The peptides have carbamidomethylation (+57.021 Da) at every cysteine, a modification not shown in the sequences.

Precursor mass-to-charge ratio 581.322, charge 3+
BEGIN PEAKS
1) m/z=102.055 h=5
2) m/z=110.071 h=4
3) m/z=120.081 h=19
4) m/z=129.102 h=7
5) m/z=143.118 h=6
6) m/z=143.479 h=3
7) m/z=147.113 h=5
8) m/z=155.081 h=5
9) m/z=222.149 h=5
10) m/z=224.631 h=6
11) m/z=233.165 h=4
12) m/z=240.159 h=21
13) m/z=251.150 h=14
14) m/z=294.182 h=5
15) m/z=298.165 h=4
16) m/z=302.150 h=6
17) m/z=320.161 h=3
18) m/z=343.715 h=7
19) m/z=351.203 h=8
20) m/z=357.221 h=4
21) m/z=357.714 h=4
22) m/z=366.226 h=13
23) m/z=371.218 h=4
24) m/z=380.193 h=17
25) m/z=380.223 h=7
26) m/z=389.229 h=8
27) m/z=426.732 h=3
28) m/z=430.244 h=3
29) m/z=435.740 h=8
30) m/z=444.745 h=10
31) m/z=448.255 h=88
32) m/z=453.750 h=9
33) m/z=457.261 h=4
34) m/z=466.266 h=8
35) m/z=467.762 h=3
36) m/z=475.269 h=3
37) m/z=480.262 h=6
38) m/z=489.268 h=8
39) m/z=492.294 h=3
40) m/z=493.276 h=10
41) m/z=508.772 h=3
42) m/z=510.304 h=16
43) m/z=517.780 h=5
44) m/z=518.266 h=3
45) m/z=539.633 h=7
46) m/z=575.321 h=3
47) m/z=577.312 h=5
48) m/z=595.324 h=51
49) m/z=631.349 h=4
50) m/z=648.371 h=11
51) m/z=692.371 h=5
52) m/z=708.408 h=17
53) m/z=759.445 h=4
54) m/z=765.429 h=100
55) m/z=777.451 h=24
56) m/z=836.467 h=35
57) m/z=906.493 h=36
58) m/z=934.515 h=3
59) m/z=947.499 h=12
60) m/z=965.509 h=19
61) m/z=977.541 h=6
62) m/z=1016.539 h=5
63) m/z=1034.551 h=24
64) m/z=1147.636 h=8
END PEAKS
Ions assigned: -
Assignment: none found
Observed mass: 1740.944 Da

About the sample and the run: The enzyme used for digestion was trypsin. Source instrument: Orbitrap Ascend.